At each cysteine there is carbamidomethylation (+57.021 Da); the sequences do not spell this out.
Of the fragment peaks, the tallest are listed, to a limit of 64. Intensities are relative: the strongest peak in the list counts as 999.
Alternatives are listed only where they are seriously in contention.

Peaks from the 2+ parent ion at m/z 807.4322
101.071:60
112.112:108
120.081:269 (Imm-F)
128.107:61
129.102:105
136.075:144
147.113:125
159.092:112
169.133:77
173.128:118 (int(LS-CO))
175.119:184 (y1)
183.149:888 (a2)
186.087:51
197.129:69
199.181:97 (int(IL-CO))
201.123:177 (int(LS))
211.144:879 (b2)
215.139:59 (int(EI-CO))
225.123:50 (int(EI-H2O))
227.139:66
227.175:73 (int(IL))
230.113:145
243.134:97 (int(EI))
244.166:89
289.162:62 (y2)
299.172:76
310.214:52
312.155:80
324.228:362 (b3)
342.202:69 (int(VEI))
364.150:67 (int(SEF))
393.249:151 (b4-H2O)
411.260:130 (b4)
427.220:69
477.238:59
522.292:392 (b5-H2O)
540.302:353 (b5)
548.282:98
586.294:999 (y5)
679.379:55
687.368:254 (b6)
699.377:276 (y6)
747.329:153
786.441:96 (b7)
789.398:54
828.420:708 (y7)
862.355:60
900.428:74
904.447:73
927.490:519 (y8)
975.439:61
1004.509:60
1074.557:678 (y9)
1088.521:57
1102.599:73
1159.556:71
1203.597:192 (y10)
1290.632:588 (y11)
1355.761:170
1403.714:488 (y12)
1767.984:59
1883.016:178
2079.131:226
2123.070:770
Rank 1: (+26)-AILSEFVEIPAENR
Est. probability: 0.90
Modifications: an acetaldehyde adduct on the N-terminus; Monoisotopic mass: 1612.8461 Da; Cleavages seen: 10 of 13; Neutral mass: 1612.850 Da

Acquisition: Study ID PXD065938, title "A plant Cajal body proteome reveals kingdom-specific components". Derived from Nicotiana benthamiana. The peptides result from digestion with trypsin. Charge deconvolution was applied to those fragments whose charge was readable.